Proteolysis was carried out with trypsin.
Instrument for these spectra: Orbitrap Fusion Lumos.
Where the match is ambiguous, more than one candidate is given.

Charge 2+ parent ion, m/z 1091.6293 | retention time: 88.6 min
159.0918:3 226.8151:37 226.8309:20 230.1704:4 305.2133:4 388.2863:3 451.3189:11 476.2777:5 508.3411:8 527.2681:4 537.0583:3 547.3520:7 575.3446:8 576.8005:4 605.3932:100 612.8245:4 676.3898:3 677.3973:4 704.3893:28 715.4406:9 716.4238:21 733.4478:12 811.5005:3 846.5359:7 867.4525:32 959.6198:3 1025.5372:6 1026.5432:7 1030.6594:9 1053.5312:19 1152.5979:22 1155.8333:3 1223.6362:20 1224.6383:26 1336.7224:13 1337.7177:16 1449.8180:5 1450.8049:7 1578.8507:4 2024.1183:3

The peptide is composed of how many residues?
Residue count: 14.

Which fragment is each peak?
W immonium at 159.09, tag ion at 305.21, y1 at 451.32, b2 at 476.28, y2 at 508.34, a3 at 547.35, b3 at 575.34, y3 at 605.39, a4 at 676.39, b4 at 704.39, y4-H2O at 715.44, y4-NH3 at 716.42, y4 at 733.45, y5 at 846.54, b5 at 867.45, y6 at 959.62, a6 at 1025.54, a6 isotope at 1026.54, y7 at 1030.66, b6 at 1053.53, b7 at 1152.60, b8 at 1223.64, b8 isotope at 1224.64, b9 at 1336.72, b9 isotope at 1337.72

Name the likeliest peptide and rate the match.
(tmtpro)-GNVEYWVALIQPGK(tmtpro)
Reliability: confident

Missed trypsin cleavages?
Missed cleavages: none.

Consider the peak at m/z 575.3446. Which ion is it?
m/z 575.3446 is due to b3, that is, the first 3 residues (GNV), charge 1+.